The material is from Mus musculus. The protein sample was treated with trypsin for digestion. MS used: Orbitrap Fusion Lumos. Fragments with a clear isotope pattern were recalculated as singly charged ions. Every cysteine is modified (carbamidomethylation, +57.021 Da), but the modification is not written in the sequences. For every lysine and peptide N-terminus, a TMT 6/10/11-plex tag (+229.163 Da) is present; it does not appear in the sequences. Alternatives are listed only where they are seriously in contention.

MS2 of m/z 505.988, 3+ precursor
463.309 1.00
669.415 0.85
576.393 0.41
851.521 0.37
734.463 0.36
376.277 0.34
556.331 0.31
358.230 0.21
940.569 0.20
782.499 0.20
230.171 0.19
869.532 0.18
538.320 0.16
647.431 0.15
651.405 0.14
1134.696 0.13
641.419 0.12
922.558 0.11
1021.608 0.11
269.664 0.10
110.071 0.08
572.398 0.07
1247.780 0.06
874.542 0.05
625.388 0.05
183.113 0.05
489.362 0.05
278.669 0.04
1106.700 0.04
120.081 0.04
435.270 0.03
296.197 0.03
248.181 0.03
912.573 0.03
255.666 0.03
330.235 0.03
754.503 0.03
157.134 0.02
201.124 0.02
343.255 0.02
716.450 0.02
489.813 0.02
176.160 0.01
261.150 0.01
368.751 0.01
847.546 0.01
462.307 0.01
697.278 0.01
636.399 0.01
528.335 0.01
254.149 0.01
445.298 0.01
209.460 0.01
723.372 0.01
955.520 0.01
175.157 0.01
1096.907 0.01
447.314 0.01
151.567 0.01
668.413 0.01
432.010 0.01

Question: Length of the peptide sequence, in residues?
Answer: 10 residues.

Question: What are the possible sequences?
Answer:
1. QPTLISAISK - 99%

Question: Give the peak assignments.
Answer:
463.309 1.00 y_2
669.415 0.85 b_4
576.393 0.41 y_3
851.521 0.37 b_6-H2O
734.463 0.36 y_5
376.277 0.34 y_1
556.331 0.31 b_3
358.230 0.21 b_1
940.569 0.20 b_7
782.499 0.20 b_5
230.171 0.19 intact tag
869.532 0.18 b_6
538.320 0.16 b_3-H2O
647.431 0.15 y_4
651.405 0.14 b_4-H2O
1134.696 0.13 ?
641.419 0.12 a_4
922.558 0.11 b_7-H2O
1021.608 0.11 ?
269.664 0.10 ?
110.071 0.08 ?
572.398 0.07 ?
1247.780 0.06 ?
874.542 0.05 ?
625.388 0.05 ?
183.113 0.05 int. IS-H2O
489.362 0.05 ?
278.669 0.04 ?
1106.700 0.04 ?
120.081 0.04 ?
435.270 0.03 ?
296.197 0.03 ?
248.181 0.03 ?
912.573 0.03 a_7
255.666 0.03 ?
330.235 0.03 a_1
754.503 0.03 a_5
157.134 0.02 ?
201.124 0.02 int. IS
343.255 0.02 ?
716.450 0.02 y_5-H2O
489.813 0.02 ?
176.160 0.01 ?
261.150 0.01 ?
368.751 0.01 ?
847.546 0.01 y_6
462.307 0.01 ?
697.278 0.01 ?
636.399 0.01 ?
528.335 0.01 a_3
254.149 0.01 ?
445.298 0.01 y_2-H2O
209.460 0.01 ?
723.372 0.01 ?
955.520 0.01 ?
175.157 0.01 ?
1096.907 0.01 ?
447.314 0.01 ?
151.567 0.01 ?
668.413 0.01 ?
432.010 0.01 ?

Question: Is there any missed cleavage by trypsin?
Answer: No missed cleavages.

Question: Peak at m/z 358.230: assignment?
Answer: The signal at m/z 358.230 is annotated b_1: the first residue (Q), charge 1+.

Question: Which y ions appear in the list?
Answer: y1, y2, y3, y4, y5 and y6.